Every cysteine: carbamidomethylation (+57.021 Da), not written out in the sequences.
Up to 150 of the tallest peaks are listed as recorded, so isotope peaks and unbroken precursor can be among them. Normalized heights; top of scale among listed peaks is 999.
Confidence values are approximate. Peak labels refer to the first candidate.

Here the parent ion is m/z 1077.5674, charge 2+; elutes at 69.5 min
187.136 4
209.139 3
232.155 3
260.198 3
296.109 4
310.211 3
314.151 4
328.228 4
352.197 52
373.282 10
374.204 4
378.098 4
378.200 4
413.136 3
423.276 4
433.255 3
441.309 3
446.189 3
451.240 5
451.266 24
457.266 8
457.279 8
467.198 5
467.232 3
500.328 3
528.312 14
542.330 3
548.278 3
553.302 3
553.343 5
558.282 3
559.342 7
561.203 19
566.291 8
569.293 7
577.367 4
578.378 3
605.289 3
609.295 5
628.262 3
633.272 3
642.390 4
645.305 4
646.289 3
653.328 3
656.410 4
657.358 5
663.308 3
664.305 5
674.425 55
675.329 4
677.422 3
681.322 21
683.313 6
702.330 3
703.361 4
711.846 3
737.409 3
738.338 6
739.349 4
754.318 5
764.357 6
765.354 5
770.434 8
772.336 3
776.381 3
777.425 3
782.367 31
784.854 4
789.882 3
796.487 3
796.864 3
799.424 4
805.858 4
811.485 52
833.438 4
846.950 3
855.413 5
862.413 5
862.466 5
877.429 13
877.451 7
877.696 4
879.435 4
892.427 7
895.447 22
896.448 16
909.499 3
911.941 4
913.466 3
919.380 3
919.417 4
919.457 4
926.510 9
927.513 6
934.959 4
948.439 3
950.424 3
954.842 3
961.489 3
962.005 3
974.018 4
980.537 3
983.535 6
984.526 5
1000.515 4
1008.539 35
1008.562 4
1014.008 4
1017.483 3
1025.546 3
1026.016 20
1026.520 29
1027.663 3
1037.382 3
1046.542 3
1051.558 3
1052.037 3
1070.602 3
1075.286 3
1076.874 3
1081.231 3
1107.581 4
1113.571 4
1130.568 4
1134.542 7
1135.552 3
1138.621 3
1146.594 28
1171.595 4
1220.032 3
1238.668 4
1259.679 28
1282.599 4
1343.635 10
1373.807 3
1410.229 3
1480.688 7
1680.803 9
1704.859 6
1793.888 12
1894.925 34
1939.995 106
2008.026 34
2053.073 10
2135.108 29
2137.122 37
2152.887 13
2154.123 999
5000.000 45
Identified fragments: 260.198 y2, 352.197 b3, 373.282 y3, 433.255 b4-H2O, 451.266 b4, 548.278 b5-H2O, 566.291 b5, 577.367 y5, 653.328 a6, 663.308 b6-H2O, 674.425 y6, 681.322 b6, 737.409 y13++, 764.357 b7-H2O, 765.354 b7-H2O isotope, 782.367 b7, 811.485 y7, 877.451 b8-H2O, 895.447 b8, 896.448 b8 isotope, 926.510 y8, 927.513 y8 isotope, 961.489 y17-H2O++, 980.537 a9, 983.535 y9, 1008.539 b9, 1146.594 y10, 1171.595 b10, 1259.679 y11, 1343.635 b12, 1480.688 b13, 1894.925 b17, 1939.995 y17, 2008.026 b18, 2053.073 y18, 2154.123 parent
Best match: TLHVDDTIIYGDHPGFLLK [near certain, 99%]
PTMs: none
Chemical formula: C100H152N24O29
Cleavages seen: 17 of 18
Stretches of unproven order: G15-F16

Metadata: Sample origin: Adineta vaga. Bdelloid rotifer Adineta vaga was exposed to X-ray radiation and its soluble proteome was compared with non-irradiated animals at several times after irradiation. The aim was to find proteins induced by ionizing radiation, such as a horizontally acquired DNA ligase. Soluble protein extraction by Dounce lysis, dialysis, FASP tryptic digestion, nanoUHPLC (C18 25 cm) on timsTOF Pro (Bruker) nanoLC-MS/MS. Conditions of this sample: material: whole animal soluble protein extract. Proteins were cut into peptides with trypsin. Data were collected on timsTOF Pro.